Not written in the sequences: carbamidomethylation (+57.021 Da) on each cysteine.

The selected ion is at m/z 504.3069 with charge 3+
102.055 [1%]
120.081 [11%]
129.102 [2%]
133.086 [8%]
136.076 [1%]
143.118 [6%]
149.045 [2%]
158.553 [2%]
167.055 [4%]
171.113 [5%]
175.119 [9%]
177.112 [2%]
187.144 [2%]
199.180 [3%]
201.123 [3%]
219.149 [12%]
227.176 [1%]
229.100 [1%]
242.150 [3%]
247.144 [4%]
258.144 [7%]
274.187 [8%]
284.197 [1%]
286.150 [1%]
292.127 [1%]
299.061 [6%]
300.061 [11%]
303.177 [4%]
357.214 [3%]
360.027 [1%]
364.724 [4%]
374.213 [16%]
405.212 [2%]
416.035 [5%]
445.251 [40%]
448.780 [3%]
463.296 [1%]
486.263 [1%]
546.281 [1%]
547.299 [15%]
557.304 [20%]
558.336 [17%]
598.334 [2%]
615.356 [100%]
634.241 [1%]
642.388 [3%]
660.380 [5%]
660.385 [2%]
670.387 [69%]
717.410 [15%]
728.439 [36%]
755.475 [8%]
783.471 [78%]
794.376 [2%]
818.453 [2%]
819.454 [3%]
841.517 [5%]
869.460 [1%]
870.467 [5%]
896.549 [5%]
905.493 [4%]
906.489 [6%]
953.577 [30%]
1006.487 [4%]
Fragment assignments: 175.119 -> y1+ +R, 303.177 -> y2+ +Q, 374.213 -> y3+ +A, 445.251 -> y4+ +A, 558.336 -> y5+ +L, 615.356 -> y6+ +G, 728.439 -> y7+ +L, 364.724 -> y7++, 841.517 -> y8+ +L, 557.304 -> b5+, 670.387 -> b6+ +L, 783.471 -> b7+ +L, 896.549 -> b8+ +L, 448.780 -> b8++, 953.577 -> b9+ +G, 286.150 -> y2-NH3+, 598.334 -> y6-NH3+, 660.385 -> b13-NH3++, 642.388 -> a6+, 755.475 -> a7+, 143.118 -> internal LG-CO, 171.113 -> internal LG, 199.180 -> internal LL-CO, 227.176 -> internal LL, 242.150 -> internal GLA, 284.197 -> internal LLG, 102.055 -> E immonium
Hits:
1) RLASELLLGLAAQR	0.99
Error: -0.2 ppm; Matched intensity: 74%; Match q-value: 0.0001; Protein: Probable E3 ubiquitin-protein ligase HERC1 (HERC1, Q15751); Protein positions: 245-258; Protein's organism: Homo sapiens

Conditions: Sample: Homo sapiens. Conditions of this sample: strain: HCT116; material: cells; treatment: DSP crosslinking; extract: immunoprecipitation, on-bead tryptic digest. The proteins had been digested by trypsin. MS used: Q Exactive Plus. Multiply charged fragments may be listed at their singly charged m/z, since the data were charge-deconvoluted.